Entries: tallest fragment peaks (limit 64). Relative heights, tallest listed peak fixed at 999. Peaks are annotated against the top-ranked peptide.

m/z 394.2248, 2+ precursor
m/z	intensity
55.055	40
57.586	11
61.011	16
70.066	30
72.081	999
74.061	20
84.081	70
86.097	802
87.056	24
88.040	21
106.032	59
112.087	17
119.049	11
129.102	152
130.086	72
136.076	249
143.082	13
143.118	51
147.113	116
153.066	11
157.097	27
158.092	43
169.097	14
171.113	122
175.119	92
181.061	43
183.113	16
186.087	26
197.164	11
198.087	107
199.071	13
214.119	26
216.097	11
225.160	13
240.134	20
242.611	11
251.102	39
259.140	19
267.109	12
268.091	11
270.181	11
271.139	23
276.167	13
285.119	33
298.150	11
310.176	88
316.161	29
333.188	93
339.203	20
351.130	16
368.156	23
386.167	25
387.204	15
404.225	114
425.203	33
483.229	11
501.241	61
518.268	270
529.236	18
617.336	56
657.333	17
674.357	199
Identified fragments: y1 +R = 175.119 | y2 +T = 276.167 | y3 +G = 333.188 | y4 +A = 404.225 | y5 +N = 518.268 | y6 +V = 617.336 | y7 +G = 674.357 | b2 +LG = 171.113 | b3 +V = 270.181 | y1-NH3 = 158.092 | y2-NH3 = 259.140 | y3-NH3 = 316.161 | y5-NH3 = 501.241 | y7-NH3 = 657.333 | a2 = 143.118 | GV-CO internal = 129.102 | GV internal = 157.097 | NA internal = 186.087 | VN internal = 214.119 | GVN internal = 271.139 | immonium V = 72.081 | immonium T = 74.061 | immonium L/I = 86.097 | immonium N = 87.056 | immonium R-NH3 = 112.087
Proposed peptide: LGVNAGTR
Confidence: high, 99%
Mods: none; Calculated mass: 786.4348 Da; Explained intensity: 71%; Neutral mass: 786.435 Da; Order not fixed by the main ion series: none

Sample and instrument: Proteins were subjected to digestion with trypsin. For these spectra the fragmentation method was HCD.